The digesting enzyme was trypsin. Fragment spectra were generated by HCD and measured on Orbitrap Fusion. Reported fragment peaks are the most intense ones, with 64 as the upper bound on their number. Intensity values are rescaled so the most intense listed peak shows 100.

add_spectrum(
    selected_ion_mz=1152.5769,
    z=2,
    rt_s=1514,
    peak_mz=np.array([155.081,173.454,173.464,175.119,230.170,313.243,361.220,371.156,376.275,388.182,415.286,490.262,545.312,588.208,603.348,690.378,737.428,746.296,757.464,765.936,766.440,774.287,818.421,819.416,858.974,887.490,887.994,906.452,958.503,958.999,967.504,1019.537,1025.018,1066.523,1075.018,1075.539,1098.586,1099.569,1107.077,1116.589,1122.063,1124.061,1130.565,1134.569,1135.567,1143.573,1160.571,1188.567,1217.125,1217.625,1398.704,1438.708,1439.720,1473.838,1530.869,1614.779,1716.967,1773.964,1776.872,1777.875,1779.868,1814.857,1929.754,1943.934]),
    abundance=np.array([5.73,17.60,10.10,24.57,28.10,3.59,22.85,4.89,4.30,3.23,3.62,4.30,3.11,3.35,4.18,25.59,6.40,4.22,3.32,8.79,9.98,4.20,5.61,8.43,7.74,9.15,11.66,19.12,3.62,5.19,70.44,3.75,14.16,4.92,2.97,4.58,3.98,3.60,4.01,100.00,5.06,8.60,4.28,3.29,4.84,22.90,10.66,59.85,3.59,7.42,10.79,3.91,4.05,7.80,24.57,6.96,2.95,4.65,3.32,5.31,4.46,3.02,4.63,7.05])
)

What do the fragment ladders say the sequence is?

With m/z 1152.5769 and charge 2+, the precursor has a neutral mass of 2303.139 Da.

The y ladder begins at 19.018 (water plus a proton) and is read from the C-terminus:
y1 175.119: +156.101 = R
y3 361.220: +186.101 = possibly S + V
y4 490.262: +129.042 = E
y5 603.348: +113.086 = L/I
y6 690.378: +87.030 = S
y7 819.416: +129.038 = E
y8 906.452: +87.036 = S
y9 1019.537: +113.085 = L/I
y10 1116.589: +97.052 = P
y11 1473.838: +357.249 = K(+229.16)
y12 1530.869: +57.031 = G
y14 1773.964: +243.095 = possibly D + Q, or E + N, or G + W
Final y -> MH+: 530.18 = a gap of unknown composition

From a start of one proton (1.007), the b ions read from the N-terminal end:
b2 155.081: +154.074 = possibly G + P
b4 371.156: +216.075 = possibly D + T, or E + S
b6 588.208: +217.052 = possibly C(+57.02) + G
b7 774.287: +186.079 = W
b9 1188.567: +414.280 = possibly G + K(+229.16)
b11 1398.704: +210.137 = possibly L/I + P
b13 1614.779: +216.075 = possibly D + T, or E + S
b? 1943.934: +329.155 = a gap of unknown composition
How far from the last b ion to MH+ minus water? 342.20 = a gap of unknown composition

Between the cleavages of b 371.156 and y 1773.964, by the precursor mass: 160.03 = C(+57.02)
Between the cleavages of b 588.208 and y 1773.964, by the precursor mass: 57.02 = G

What the steps support is (154.074 Da)(216.075 Da)C(+57.02)GWGK(+229.16)PLSESLE(186.101 Da)R; they leave the rest open. Read L as L or I.

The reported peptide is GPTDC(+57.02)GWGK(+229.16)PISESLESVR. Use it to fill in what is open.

GP accounts for the 154.074 gap (calc. 154.074).
TD accounts for the 216.075 gap (calc. 216.075).
SV accounts for the 186.101 gap (calc. 186.100).
The peptide's calculated mass is 2303.142 Da.

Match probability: 99%
Annotated peaks: y1 (175.119); y3 (361.220); y4 (490.262); y5 (603.348); y6 (690.378); y7 (819.416); y8 (906.452); y9 (1019.537); y10 (1116.589); y11 (1473.838); y11 2+ (737.428); y12 (1530.869); y12 2+ (765.936); y13 2+ (858.974); y14 (1773.964); y14 2+ (887.490); y15 2+ (967.504); y16 2+ (1025.018); y17 2+ (1075.539); y18 2+ (1124.061); b2 (155.081); b4 (371.156); b6 (588.208); b7 (774.287); b9 (1188.567); b11 (1398.704); b13 (1614.779); b16 (1943.934); y10-H2O (1098.586); y10-NH3 (1099.569); y15-H2O 2+ (958.503); y15-NH3 2+ (958.999); a7 (746.296); a9 (1160.571); p-H2O 2+ (1143.573); internal GK(+229.16) (415.286); cleaved tag (230.170); y12 2+ 13C (766.440); y14 2+ 13C (887.994)